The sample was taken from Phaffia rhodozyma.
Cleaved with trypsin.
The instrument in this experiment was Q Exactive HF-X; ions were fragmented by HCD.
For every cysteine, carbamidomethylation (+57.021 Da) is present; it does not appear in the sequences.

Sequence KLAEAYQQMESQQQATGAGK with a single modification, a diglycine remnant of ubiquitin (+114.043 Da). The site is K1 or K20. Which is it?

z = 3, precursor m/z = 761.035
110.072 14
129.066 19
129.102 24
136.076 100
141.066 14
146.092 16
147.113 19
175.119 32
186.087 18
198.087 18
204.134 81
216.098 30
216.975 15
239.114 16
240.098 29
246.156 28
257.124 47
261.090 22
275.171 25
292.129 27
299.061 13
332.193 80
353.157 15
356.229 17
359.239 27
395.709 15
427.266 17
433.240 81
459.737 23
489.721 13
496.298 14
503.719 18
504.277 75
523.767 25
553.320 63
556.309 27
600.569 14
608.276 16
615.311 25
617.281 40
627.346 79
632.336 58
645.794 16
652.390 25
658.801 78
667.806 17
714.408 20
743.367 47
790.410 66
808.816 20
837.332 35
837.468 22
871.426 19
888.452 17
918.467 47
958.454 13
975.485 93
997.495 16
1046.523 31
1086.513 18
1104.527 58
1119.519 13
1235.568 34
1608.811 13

Site assignment: K1 (K[GG]LAEAYQQMESQQQATGAGK). The modification must be on K1, not on K20, to fit y2 at 204.134, y5 at 433.240 and y10 at 975.485.

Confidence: secure, 99%
Fragment assignments: internal GA = 129.066, y1-H2O = 129.102, imm(Y) = 136.076, y1 = 147.113, internal GAG = 186.087, internal SQ-H2O = 198.087, y2 = 204.134, internal SQ = 216.098, internal QQ = 257.124, internal ME = 261.090, y3 = 275.171, internal YQ = 292.129, y4 = 332.193, b2 = 356.229, b6 2+ = 395.709, b3 = 427.266, y5 = 433.240, b7 2+ = 459.737, y6 = 504.277, b8 2+ = 523.767, b4 = 556.309, y7-NH3 = 615.311, b5 = 627.346, y7 = 632.336, y8-NH3 = 743.367, b6 = 790.410, y9-NH3 = 871.426, y9 = 888.452, b7 = 918.467, y10-NH3 = 958.454, y10 = 975.485, b8 = 1046.523, y11-H2O = 1086.513, y11 = 1104.527, y12 = 1235.568